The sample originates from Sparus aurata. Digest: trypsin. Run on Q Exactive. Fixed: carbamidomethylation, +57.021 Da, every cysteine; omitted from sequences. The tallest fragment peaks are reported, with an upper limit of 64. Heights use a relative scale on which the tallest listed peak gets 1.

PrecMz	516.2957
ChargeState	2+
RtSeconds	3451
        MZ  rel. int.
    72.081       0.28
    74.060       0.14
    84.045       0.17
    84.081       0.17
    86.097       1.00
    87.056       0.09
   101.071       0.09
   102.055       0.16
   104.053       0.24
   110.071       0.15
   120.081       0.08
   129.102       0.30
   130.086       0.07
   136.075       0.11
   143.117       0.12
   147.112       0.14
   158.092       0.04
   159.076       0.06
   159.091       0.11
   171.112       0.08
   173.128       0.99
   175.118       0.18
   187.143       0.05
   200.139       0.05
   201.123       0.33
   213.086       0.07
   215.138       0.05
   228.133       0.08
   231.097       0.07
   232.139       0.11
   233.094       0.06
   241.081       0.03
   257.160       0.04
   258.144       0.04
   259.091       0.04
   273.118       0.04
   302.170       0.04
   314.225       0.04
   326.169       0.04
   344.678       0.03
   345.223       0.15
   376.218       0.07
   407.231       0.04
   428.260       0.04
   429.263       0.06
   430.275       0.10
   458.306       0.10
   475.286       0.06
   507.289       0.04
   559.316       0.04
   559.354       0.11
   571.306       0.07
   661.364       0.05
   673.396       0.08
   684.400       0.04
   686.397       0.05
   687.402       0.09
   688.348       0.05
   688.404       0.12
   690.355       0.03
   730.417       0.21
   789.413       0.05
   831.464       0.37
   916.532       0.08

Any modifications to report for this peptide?
No, none to report.

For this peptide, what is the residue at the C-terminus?
Arginine (R).

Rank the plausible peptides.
{"SLTGNTILGR": "99%"}

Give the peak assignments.
| m/z | ion |
|---|---|
| 86.097 | L/I immonium |
| 173.128 | a2 |
| 831.464 | y8 |
| 201.123 | b2 |
| 730.417 | y7 |
| 175.118 | y1 |
| 345.223 | y3 |
| 74.060 | T immonium |
| 143.117 | internal LG-CO |
| 232.139 | y2 |
| 559.354 | y5 |
| 458.306 | y4 |
| 87.056 | N immonium |
| 171.112 | internal LG |
| 673.396 | y6 |
| 159.076 | internal TG |
| 215.138 | internal LT |
| 187.143 | internal LT-CO |
| 407.231 | y8-H2O++ |
| 158.092 | y1-NH3 |
| 507.289 | precursor-H2O++ |
| 273.118 | internal TGN |
| 302.170 | b3 |

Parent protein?
AIG1-type G domain-containing protein (LOC115587583, A0A671XDB7), residues 99 to 108 (other genes whose proteins hold it: 1).

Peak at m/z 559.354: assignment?
For m/z 559.354, the assignment is y5: the last 5 residues (TILGR), charge 1+.

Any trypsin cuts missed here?
There are none.

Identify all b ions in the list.
b2 and b3.